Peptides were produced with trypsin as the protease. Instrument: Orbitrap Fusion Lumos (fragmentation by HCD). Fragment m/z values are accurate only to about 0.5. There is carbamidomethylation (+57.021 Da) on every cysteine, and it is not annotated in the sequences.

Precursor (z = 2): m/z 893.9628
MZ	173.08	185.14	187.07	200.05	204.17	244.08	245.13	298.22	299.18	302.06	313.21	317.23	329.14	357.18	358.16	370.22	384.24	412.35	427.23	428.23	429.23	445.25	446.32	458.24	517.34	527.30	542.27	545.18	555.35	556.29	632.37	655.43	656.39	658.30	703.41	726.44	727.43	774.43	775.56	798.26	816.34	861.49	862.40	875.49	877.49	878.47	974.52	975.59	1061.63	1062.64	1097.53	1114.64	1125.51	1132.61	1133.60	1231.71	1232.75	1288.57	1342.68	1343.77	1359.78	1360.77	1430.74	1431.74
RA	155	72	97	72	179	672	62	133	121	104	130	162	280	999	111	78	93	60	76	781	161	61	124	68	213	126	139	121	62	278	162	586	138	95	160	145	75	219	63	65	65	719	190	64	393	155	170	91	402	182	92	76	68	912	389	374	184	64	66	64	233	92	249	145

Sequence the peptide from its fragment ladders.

Neutral mass 1785.911 Da (precursor m/z 893.9628, 2+).

The y ions, taken from the C-terminus, build up from water plus a proton (19.018):
y2 204.17: +185.15 = a mass that would fit A + N, or G + K/Q
y3 317.23: +113.06 = L/I
y4 446.32: +129.09 = E
y5 517.34: +71.02 = A
y6 632.37: +115.03 = D
y7 703.41: +71.04 = A
y8 774.43: +71.02 = A
y9 861.49: +87.06 = S
y10 974.52: +113.03 = L/I
y11 1061.63: +87.11 = S
y12 1132.61: +70.98 = A
y13 1231.71: +99.10 = V
y14 1359.78: +128.07 = K/Q
y15 1430.74: +70.96 = A
From the final y ion to the whole peptide (MH+): 356.18 = a gap that this step does not resolve

b ions in order from the N-terminus, measured from a proton (1.007):
b 173.08: +172.07 = a mass that would fit A + T, or D + G
b 244.08: +71.00 = A
b 357.18: +113.10 = L/I
b 428.23: +71.05 = A
b 556.29: +128.06 = K/Q
b 655.43: +99.14 = V
b 726.44: +71.01 = A

The steps fix <172.07>ALA(K/Q)VASLSAADAEL<185.15>, where a mass stands for residues that they leave open. Each L may be isoleucine.

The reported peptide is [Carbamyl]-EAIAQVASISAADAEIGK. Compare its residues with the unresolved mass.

172.07: [Carbamyl]-E, 172.048 by calculation
185.15: GK, 185.116 by calculation
Whole peptide: calculated 1785.911 Da, measured 1785.911.

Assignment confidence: 0.90
Assigned peaks: 204.17: y(2) | 317.23: y(3) | 446.32: y(4) | 517.34: y(5) | 632.37: y(6) | 703.41: y(7) | 774.43: y(8) | 861.49: y(9) | 974.52: y(10) | 1061.63: y(11) | 1132.61: y(12) | 1231.71: y(13) | 1359.78: y(14) | 1430.74: y(15) | 173.08: b(1) | 244.08: b(2) | 357.18: b(3) | 428.23: b(4) | 556.29: b(5) | 655.43: b(6) | 726.44: b(7) | 187.07: y(2)-NH3 | 1114.64: y(12)-H2O | 1342.68: y(14)-NH3 | 329.14: a(3) | 358.16: b(3) 13C | 656.39: b(6) 13C | 727.43: b(7) 13C | 775.56: y(8) 13C | 862.40: y(9) 13C | 975.59: y(10) 13C | 1062.64: y(11) 13C | 1133.60: y(12) 13C | 1232.75: y(13) 13C | 1343.77: y(14)-NH3 13C | 1360.77: y(14) 13C | 1431.74: y(15) 13C